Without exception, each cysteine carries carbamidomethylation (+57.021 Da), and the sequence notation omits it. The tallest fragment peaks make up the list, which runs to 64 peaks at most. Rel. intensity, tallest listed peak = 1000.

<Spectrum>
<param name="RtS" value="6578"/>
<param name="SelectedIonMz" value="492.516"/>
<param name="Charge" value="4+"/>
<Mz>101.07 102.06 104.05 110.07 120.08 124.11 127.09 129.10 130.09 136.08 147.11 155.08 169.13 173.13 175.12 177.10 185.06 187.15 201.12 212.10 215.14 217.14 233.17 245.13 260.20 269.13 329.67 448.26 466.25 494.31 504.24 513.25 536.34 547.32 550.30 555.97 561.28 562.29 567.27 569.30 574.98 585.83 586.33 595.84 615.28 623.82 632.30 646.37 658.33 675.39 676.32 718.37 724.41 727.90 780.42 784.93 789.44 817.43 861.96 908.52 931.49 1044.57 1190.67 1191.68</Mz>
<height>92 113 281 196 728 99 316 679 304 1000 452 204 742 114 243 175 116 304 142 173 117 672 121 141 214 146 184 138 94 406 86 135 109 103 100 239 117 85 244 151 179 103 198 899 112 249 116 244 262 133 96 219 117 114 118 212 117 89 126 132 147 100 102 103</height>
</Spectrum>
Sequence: IMGPNYTPGKKEDLYLK (99%)
Mods: none | From protein: Elongation factor 2 (EEF2, P13639) | Protein positions: 429-445 | Species: Homo sapiens | Precursor neutral mass: 1966.035 Da | Stretches of unproven order: I1-M2, G9-K10, E12-D13, L14-Y15
Explained peaks:
y1: 147.11
y2: 260.20
y4: 536.34
y6: 780.42
y7: 908.52
y9^2: 547.32
y10: 1190.67
y10^2: 595.84
y11^2: 646.37
y12^2: 727.90
y13^2: 784.93
y14^3: 555.97
y15^2: 861.96
y15^3: 574.98
b2: 245.13
b5: 513.25
b6: 676.32
y1-H2O: 129.10
y1-NH3: 130.09
a2: 217.14
int(GP-CO): 127.09
int(GP): 155.08
int(PN): 212.10
int(GPN): 269.13
imm E: 102.06
imm M: 104.05
imm Y: 136.08
y10 13C: 1191.68

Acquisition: Biological source: Homo sapiens. The sample: material: cell line; clinical group: cervical cancer; strain: ME180. Peptides were generated by digestion with trypsin. MS2 fragmentation method: HCD.